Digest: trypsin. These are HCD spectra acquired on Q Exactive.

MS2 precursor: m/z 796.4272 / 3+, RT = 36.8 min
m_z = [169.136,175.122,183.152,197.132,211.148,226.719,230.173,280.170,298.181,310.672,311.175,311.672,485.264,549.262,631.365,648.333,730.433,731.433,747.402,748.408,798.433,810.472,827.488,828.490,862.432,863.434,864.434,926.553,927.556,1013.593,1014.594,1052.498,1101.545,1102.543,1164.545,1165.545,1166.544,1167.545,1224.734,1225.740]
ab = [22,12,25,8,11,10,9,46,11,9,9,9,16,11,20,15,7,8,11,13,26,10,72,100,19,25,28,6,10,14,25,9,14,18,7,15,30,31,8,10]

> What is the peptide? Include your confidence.
(+229.16)-GM(+15.99)DVVDMGNPLSVPVGGATLGR
Match confidence: 99%

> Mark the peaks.
y(1) 175.122, whole tag 230.173, internal-PLS-H2O 280.170, internal-PLS 298.181, internal-PVGG 311.175, b(3)-CH4SO 485.264, b(3) 549.262, y(7) 631.365, b(4) 648.333, y(8) 730.433, b(5) 747.402, b(6)-CH4SO 798.433, y(9) 827.488, b(6) 862.432, y(10) 926.553, y(11) 1013.593, b(9) 1164.545

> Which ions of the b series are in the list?
b3, b4, b5, b6 and b9.

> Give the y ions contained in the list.
y1, y7, y8, y9, y10 and y11.